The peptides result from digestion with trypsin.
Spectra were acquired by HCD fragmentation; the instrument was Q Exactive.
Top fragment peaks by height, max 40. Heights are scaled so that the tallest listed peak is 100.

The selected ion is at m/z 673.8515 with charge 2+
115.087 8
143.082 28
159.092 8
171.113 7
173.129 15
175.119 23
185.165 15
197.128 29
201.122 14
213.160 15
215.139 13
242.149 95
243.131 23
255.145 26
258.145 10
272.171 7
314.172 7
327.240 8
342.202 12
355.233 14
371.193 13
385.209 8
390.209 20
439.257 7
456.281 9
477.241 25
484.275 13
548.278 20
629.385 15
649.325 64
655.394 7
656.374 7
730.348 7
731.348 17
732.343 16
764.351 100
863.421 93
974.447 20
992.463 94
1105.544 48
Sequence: AAVLEVDTASGASR
Probability: 0.99
Bonds covered: 10 of 13; Precursor neutral mass: 1345.688 Da; Order not shown by the fragments: G11-S13
Marked peaks: a2 115.087, b2 143.082, int. AV 171.113, y1 175.119, int. VL-CO 185.165, int. VL 213.160, int. LE-CO 215.139, b3 242.149, int. LE 243.131, a4 327.240, int. VLE 342.202, b4 355.233, y4 390.209, a5 456.281, y5 477.241, b5 484.275, y6 548.278, y7 649.325, y8 764.351, y9 863.421, y10-H2O 974.447, y10 992.463, y11 1105.544